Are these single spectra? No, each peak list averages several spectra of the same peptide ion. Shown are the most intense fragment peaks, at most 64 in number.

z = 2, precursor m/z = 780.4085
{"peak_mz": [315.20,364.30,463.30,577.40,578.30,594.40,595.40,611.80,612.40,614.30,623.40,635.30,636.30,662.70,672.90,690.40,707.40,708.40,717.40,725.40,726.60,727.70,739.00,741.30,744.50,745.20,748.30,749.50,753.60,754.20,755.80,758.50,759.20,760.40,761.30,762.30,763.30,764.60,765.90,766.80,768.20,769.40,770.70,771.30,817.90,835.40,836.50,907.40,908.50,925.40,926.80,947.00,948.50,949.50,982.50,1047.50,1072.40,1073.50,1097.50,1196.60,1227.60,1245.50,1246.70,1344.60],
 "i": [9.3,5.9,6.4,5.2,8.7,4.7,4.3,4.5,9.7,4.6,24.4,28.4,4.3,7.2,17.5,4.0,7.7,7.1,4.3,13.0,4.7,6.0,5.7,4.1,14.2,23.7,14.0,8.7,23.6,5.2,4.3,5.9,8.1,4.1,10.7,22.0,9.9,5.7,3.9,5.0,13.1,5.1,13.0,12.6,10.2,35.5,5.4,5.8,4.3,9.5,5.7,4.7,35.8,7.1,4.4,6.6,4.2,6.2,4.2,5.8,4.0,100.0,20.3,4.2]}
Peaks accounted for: y3 at 364.30; y4 at 463.30; y5 at 578.30; y6 at 635.30; y7 at 748.30; y8 at 835.40; y9 at 948.50; y10 at 1047.50; y12 at 1245.50; y12++ at 623.40; y13++ at 672.90; b3 at 315.20; b6 at 612.40; b7 at 725.40; b9 at 925.40; b10 at 982.50; b11 at 1097.50; b12 at 1196.60; y12-H2O at 1227.60; b6-H2O at 594.40; b7-H2O at 707.40; precursor-H2O++ at 771.30; y6 isotope at 636.30; b7 isotope at 726.60; y8 isotope at 836.50; y9 isotope at 949.50; y12 isotope at 1246.70
Match: TNVPTVLSLGDVC[+57.0215]GK
Conf.: 0.99
Modified residues: carbamidomethylation on C13
Formula: C66H114N18O23S
Share of listed intensity explained: 59%
Backbone bonds with an ion: 10 of 14
From protein: Glutathione reductase (pgr1, P78965)
Protein positions: 305-319

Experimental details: Sample: Schizosaccharomyces pombe. Fragmentation: CID. The fragment scans are low resolution (about ±0.5 m/z).